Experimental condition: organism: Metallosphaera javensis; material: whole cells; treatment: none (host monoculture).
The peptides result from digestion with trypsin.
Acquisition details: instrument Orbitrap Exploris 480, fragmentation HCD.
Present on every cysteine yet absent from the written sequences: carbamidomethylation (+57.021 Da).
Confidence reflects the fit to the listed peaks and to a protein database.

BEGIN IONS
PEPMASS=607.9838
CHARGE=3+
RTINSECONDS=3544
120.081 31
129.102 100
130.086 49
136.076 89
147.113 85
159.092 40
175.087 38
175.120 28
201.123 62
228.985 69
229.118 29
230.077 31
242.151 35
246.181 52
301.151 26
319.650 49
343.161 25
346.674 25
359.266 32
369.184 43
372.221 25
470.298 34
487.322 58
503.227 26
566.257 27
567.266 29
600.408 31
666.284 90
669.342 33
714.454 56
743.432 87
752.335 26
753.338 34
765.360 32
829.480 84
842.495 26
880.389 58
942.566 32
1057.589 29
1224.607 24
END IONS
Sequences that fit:
1) GDKW(ox)YVDLDNIQIVK (fairly high)
Calculated mass: 1820.9309 Da
Precursor error: -0.7 ppm
Intensity explained: 67%
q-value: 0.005
Residues the ladder does not order: G1-K3
Annotation: 129.102 = y1-H2O+, 130.086 = y1-NH3+, 136.076 = Imm-Y, 147.113 = y1+, 159.092 = Imm-W, 201.123 = internal DL-CO, 229.118 = internal DL, 230.077 = internal DN, 242.151 = internal IQ, 246.181 = y2+, 301.151 = b3+, 343.161 = internal LDN, 359.266 = y3+, 470.298 = y4-NH3+, 487.322 = y4+, 503.227 = b4+, 600.408 = y5+, 666.284 = b5+, 714.454 = y6+, 765.360 = b6+, 829.480 = y7+, 880.389 = b7+, 942.566 = y8+, 1057.589 = y9+